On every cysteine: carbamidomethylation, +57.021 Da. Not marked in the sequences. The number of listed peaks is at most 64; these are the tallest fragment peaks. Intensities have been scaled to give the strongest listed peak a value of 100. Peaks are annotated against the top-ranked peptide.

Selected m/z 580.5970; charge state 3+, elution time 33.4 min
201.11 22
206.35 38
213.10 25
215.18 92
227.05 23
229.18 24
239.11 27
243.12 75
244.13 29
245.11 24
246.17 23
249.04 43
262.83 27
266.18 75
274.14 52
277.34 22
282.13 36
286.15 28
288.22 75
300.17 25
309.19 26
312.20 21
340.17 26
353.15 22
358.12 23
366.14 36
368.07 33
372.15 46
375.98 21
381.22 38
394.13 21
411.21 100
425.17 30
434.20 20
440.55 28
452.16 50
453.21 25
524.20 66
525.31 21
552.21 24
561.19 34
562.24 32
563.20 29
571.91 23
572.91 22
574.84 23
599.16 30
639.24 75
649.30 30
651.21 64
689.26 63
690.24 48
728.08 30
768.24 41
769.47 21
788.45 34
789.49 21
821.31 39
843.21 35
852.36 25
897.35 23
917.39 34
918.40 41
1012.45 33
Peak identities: 274.14 is y2; 411.21 is y3; 524.20 is y4; 262.83 is y4 2+; 639.24 is y5; 768.24 is y6; 897.35 is y7; 1012.45 is y8; 381.22 is y9 3+; 266.18 is b2; 452.16 is b3; 227.05 is b3 2+; 599.16 is b4; 843.21 is b6; 394.13 is y3-NH3; 249.04 is b2-NH3; 434.20 is b3-H2O; 574.84 is precursor-H2O 3+; 525.31 is y4 isotope
Rank 1: HQWFEDEEDIHVR, 99%
Modifications: none; Chemical formula: C77H106N22O25; Explained intensity: 34%; Bond coverage: 10 of 12; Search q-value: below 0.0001; Protein: Uncharacterized protein YtlQ (ytlQ, O34471)

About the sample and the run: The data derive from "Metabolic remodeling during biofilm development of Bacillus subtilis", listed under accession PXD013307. This sample is of Bacillus subtilis subsp. subtilis NCIB 3610 = ATCC 6051 = DSM 10 origin. Conditions of this sample: strain: NCIB 3610; material: pellicle biofilm cells; time: 28 h. Enzyme used for proteolysis: trypsin. The technique used to fragment the peptides was HCD. Fragment tolerance: 0.5 m/z.